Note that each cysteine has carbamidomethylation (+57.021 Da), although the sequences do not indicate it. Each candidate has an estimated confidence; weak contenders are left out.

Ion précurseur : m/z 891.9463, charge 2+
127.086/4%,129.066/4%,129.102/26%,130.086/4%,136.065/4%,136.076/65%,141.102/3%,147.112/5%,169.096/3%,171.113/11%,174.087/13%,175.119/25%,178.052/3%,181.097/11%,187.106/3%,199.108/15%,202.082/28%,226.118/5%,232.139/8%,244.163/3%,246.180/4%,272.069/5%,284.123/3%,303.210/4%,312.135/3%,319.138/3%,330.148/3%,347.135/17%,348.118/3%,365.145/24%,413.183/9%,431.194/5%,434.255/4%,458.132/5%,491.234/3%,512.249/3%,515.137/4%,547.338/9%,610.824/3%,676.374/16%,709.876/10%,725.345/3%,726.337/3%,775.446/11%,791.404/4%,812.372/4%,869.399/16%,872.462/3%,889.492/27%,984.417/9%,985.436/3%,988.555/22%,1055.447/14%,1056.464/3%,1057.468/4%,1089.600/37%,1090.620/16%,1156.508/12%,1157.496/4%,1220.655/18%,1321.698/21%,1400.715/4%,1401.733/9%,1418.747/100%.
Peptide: NSYPTMTVNVELMKR (confidence 0.99)
Elemental formula: C76H127N21O24S2; Calculated mass: 1781.8804 Da; Explained intensity: 72%; Backbone bonds with an ion: 13 of 14; Measured neutral mass: 1781.878 Da; Order taken from the database: N1-S2
Annotated peaks:
ion	m/z
y1	175.12
y2	303.21
y3	434.26
y4	547.34
y5	676.37
y6	775.45
y7	889.49
y8	988.56
y9	1089.60
y10	1220.66
y10^2	610.82
y11	1321.70
y12	1418.75
y12^2	709.88
y13^2	791.40
b2	202.08
b3	365.15
y7-17	872.46
y12-18	1400.72
y12-17	1401.73
b3-18	347.14
b3-17	348.12
a2	174.09
int PT-28	171.11
int PT-18	181.10
int PT	199.11
int PTM-18	312.14
int PTM	330.15
int PTMT	431.19
immonium Y	136.08

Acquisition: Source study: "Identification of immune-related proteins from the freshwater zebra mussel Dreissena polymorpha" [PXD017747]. Species of origin: Dreissena polymorpha. For digestion, trypsin was used. MS instrument: Q Exactive HF.